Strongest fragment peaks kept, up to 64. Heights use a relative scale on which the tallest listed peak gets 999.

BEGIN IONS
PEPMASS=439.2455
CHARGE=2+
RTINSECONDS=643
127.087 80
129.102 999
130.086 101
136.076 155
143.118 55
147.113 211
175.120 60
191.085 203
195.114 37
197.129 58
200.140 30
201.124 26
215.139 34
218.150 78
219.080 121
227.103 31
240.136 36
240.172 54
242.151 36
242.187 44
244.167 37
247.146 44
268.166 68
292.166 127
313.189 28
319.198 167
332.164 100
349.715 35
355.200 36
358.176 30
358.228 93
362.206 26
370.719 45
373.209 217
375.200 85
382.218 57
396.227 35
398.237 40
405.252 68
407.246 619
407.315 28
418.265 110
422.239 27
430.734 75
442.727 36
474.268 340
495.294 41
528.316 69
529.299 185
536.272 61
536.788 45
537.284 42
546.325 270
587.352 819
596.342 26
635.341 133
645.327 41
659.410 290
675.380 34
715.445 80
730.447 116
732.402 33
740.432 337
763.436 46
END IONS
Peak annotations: [(129.10, "y1-H2O"), (130.09, "y1-NH3"), (147.11, "y1"), (191.09, "a2"), (200.14, "y2-H2O"), (201.12, "y2-NH3"), (218.15, "y2"), (219.08, "b2"), (268.17, "b3-CH4SO"), (313.19, "internal AIQ"), (319.20, "y3"), (332.16, "b3"), (396.23, "b4-CH4SO"), (407.25, "p-CH4SO^2+"), (418.27, "y4"), (430.73, "p-NH3^2+"), (495.29, "b5-CH4SO"), (528.32, "y5-H2O"), (529.30, "y5-NH3"), (546.33, "y5"), (596.34, "b6-CH4SO"), (659.41, "y6"), (730.45, "y7")]
Candidate: M(+15.99)AIQVTAK, 99%
Modified residues: oxidation on M1
Chemical formula: C37H68N10O12S
Precursor mass error: +2.9 ppm
Intensity explained: 52%
Bonds covered: 7 of 7
Protein's organism: Methanococcus maripaludis
Measured neutral mass: 876.476 Da
Stretches of unproven order: none

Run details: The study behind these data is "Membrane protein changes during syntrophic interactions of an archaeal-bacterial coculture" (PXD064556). The study covers Nitratidesulfovibrio vulgaris str. Hildenborough and Methanococcus maripaludis S2. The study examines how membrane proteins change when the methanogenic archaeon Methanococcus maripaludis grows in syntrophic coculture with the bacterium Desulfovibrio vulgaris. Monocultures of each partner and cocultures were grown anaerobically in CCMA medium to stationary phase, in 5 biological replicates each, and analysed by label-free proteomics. Conditions of this sample: treatment: monoculture; material: whole cells; medium: CCMA medium, anaerobic, 37 °C; time: stationary phase. Cleaved with trypsin. These are HCD spectra acquired on Orbitrap Exploris 480.